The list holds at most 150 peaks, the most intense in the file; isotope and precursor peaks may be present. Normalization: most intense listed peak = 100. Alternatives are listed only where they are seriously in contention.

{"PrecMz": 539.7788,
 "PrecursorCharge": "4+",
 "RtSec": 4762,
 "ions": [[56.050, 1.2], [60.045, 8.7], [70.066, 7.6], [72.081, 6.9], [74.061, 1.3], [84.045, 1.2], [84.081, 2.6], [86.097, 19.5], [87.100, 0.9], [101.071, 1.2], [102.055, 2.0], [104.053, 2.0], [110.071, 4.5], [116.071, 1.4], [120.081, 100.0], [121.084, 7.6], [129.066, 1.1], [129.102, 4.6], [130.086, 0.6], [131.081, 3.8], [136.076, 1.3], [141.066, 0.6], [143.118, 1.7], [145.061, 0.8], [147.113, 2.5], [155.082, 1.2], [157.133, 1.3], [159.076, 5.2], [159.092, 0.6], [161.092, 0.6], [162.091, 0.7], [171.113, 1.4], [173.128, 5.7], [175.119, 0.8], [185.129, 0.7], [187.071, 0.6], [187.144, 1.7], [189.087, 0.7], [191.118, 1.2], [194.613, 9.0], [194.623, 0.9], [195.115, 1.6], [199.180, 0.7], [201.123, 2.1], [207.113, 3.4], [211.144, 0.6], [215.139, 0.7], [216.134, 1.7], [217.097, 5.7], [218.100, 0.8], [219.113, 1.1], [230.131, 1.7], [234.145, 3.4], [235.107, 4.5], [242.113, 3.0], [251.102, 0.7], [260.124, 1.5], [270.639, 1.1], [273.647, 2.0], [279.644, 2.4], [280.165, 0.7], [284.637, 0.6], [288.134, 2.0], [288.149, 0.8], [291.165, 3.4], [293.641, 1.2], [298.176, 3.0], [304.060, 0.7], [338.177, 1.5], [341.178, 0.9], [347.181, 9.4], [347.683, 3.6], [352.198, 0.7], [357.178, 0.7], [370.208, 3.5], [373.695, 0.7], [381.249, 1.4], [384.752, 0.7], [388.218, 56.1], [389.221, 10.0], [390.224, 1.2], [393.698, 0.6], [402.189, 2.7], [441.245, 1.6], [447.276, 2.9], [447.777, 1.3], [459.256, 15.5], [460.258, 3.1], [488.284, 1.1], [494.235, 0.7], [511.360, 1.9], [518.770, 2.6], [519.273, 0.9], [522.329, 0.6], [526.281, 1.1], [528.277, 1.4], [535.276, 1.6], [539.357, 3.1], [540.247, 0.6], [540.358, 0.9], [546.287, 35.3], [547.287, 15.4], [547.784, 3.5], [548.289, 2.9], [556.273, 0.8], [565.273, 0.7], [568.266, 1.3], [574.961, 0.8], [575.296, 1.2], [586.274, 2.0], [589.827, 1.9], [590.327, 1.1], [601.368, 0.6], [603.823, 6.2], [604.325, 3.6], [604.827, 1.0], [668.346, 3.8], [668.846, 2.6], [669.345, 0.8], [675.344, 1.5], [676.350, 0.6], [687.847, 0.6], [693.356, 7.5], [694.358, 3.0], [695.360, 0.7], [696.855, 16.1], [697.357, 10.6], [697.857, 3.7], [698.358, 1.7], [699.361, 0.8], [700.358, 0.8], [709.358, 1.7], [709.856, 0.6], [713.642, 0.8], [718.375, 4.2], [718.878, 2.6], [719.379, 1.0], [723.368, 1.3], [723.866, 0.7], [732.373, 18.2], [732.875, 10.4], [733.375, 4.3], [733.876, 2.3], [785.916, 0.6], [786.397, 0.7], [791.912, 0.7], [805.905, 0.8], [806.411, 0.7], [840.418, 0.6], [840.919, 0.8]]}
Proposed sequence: MRNPSLSLHGIEGAFSAPGSK (very high, 99%)
Modified residues: none
Monoisotopic mass: 2155.0844 Da
Mass error: +0.8 ppm
Explained intensity: 88%
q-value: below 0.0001
Organism: Cryptococcus neoformans
Fragment ions: 60.045 imm. S, 70.066 imm. P, 74.061 y1^2, 84.045 imm. E-H2O, 84.081 imm. K-NH3, 86.097 imm. L/I, 87.100 imm. L/I+i, 101.071 int. GA-CO, 102.055 imm. E, 104.053 imm. M, 110.071 imm. H, 120.081 imm. F, 121.084 imm. F+i, 129.066 int. GA, 129.102 y1-H2O, 130.086 y1-NH3, 131.081 int. SA-CO, 141.066 int. SA-H2O, 143.118 int. GI-CO, 145.061 int. GS, 147.113 y1, 155.082 int. PG, 159.076 int. SA, 171.113 int. GI, 173.128 int. SL-CO, 187.071 int. EG, 191.118 int. AF-CO, 194.613 y4^2, 195.115 y4^2+i, 201.123 int. SL, 207.113 int. FS-CO, 216.134 y2-H2O, 217.097 int. FS-H2O, 218.100 int. FS-H2O+i, 219.113 int. AF, 230.131 y5^2, 234.145 y2, 235.107 int. FS, 242.113 int. PGS, 273.647 y6^2, 280.165 int. PSL-H2O, 284.637 b5-H2O^2, 288.149 b2, 291.165 y3, 293.641 b5^2, 298.176 int. PSL, 338.177 y7-H2O^2, 341.178 b6-H2O^2, 347.181 y7^2, 347.683 y7^2+i, 357.178 int. GIEG, 370.208 y4-H2O, 373.695 y8-H2O^2, 388.218 y4, 389.221 y4+i, 390.224 y4+2i, 393.698 b7^2, 402.189 b3, 441.245 y5-H2O, 459.256 y5, 460.258 y5+i, 518.770 b9^2, 519.273 b9^2+i, 528.277 y6-H2O, 535.276 parent-H2O^4, 546.287 y6, 547.287 y6+i, 548.289 y6+2i, 568.266 b5-H2O, 586.274 b5, 603.823 b11^2, 604.325 b11^2+i, 604.827 b11^2+2i, 668.346 b12^2, 668.846 b12^2+i, 669.345 b12^2+2i, 675.344 y7-H2O, 676.350 y7-H2O+i, 687.847 b13-H2O^2, 693.356 y7, 694.358 y7+i, 695.360 y7+2i, 696.855 b13^2, 697.357 b13^2+i, 697.857 b13^2+2i, 698.358 b13^2+3i, 723.368 b14-H2O^2, 723.866 b14-H2O^2+i, 732.373 b14^2, 732.875 b14^2+i, 733.375 b14^2+2i, 733.876 b14^2+3i, 785.916 y16^2, 786.397 b7, 805.905 b15^2, 806.411 b15^2+i, 840.418 b16-H2O^2, 840.919 b16-H2O^2+i

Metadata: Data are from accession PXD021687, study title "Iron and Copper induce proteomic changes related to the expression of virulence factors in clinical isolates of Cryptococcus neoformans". Derived from Cryptococcus neoformans VNI. Recorded for this sample: strain: clinical isolate 2807 (VNI); material: cytoplasmic protein extract of yeast cells; medium: minimal medium. Proteins were digested with trypsin. Measured on Q Exactive HF.